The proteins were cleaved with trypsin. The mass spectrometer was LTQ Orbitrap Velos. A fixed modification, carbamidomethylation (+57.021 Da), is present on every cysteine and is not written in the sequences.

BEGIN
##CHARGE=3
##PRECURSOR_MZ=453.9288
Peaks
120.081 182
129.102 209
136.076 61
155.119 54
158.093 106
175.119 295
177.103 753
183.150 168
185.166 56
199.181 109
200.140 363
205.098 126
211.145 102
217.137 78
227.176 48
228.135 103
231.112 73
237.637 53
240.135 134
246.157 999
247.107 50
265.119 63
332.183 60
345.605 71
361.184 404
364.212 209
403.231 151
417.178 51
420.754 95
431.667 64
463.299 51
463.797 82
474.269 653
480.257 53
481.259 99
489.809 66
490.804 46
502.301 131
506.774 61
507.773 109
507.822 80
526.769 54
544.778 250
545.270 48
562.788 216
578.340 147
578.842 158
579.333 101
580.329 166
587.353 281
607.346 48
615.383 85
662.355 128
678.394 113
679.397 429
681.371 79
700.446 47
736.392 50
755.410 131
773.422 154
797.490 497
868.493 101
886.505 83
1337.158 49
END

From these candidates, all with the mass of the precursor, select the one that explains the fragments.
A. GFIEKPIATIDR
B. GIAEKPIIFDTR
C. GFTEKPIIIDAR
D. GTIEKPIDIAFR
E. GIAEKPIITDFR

C, sequence GFTEKPIIIDAR. b and y ions matched: 4 for A, 1 for B, 12 for C, 1 for D and 1 for E.

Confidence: 0.99
Assigned peaks:
  175.119 y1+
  246.157 y2+
  361.184 y3+
  474.269 y4+
  237.637 y4++
  587.353 y5+
  797.490 y7+
  463.299 y8++
  578.340 y10++
  205.098 b2+
  773.422 b7+
  886.505 b8+
  158.093 y1-NH3+
  417.178 b4-H2O+
  545.270 b5-H2O+
  755.410 b7-H2O+
  868.493 b8-H2O+
  177.103 a2+
  183.150 internal-PI-CO
  199.181 internal-II-CO
  211.145 internal-PI
  227.176 internal-II
  120.081 immonium F
  578.842 y10++ isotope